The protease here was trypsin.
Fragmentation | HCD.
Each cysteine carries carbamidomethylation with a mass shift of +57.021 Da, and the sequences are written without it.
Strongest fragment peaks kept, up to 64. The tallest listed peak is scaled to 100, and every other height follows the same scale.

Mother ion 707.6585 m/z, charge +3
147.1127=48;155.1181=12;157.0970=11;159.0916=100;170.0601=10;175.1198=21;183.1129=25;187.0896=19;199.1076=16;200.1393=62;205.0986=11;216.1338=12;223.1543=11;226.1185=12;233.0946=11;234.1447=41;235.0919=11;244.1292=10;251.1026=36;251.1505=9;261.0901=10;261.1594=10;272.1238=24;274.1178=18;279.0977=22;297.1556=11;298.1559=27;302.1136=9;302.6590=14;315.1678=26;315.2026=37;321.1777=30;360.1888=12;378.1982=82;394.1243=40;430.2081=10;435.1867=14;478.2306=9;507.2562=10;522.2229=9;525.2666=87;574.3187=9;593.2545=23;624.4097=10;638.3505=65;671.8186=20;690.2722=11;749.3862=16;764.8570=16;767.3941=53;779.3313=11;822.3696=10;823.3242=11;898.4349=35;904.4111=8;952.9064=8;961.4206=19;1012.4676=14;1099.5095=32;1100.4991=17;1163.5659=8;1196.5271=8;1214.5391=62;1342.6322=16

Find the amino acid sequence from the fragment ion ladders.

From precursor m/z 707.6585 and charge 3+, the neutral mass comes to 2119.954 Da.

Here is the y series, read from the C-terminus and starting from water plus a proton (19.018):
y1 147.1127: +128.0949 = K
y2 234.1447: +87.0320 = S
y3 321.1777: +87.0330 = S
y4 378.1982: +57.0205 = G
y5 525.2666: +147.0684 = F
y6 638.3505: +113.0839 = L/I
y7 767.3941: +129.0436 = E
y8 898.4349: +131.0408 = M
y9 1012.4676: +114.0327 = N
y10 1099.5095: +87.0419 = S
y11 1214.5391: +115.0296 = D
y12 1342.6322: +128.0931 = K
From the last y ion to the whole peptide (MH+): 778.33 = residues left unassigned

For the b series, read from the N-terminus and start from a proton (1.007):
b2 200.1393: +199.1320 = a gap (could be A + K, in either order)
b3 315.1678: +115.0285 = D
b4 478.2306: +163.0628 = Y
b5 593.2545: +115.0239 = D
b6 779.3313: +186.0768 = W

Reading, N- to C-terminus: <gap 199.1320>DYDWKDSNMELFGSSK (unresolved stretches are given as masses). Any L could be I.

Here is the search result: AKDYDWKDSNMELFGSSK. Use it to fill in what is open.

Gap 199.1320 -> AK (199.132)
The whole peptide comes to 2119.952 Da, against 2119.954 measured.

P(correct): 99%
Peaks accounted for: 147.11 -> y1 | 159.09 -> imm. W | 183.11 -> b2-NH3 | 200.14 -> b2 | 205.10 -> FG internal | 216.13 -> y2-H2O | 233.09 -> ME-CO internal | 234.14 -> y2 | 244.13 -> KD internal | 251.10 -> DY-CO internal | 261.09 -> ME internal | 261.16 -> LF internal | 274.12 -> DW-CO internal | 279.10 -> DY internal | 297.16 -> b3-H2O | 302.11 -> DW internal | 315.17 -> b3 | 321.18 -> y3 | 360.19 -> y4-H2O | 378.20 -> y4 | 394.12 -> DYD internal | 430.21 -> DWK internal | 478.23 -> b4 | 507.26 -> y5-H2O | 522.22 -> KDYD internal | 525.27 -> y5 | 593.25 -> b5 | 638.35 -> y6 | 671.82 -> y12^2 | 749.39 -> y7-H2O | 764.86 -> y13^2 | 767.39 -> y7 | 779.33 -> b6 | 822.37 -> y14^2 | 898.43 -> y8 | 952.91 -> y16-NH3^2 | 961.42 -> y16^2 | 1012.47 -> y9 | 1099.51 -> y10 | 1196.53 -> y11-H2O | 1214.54 -> y11 | 1342.63 -> y12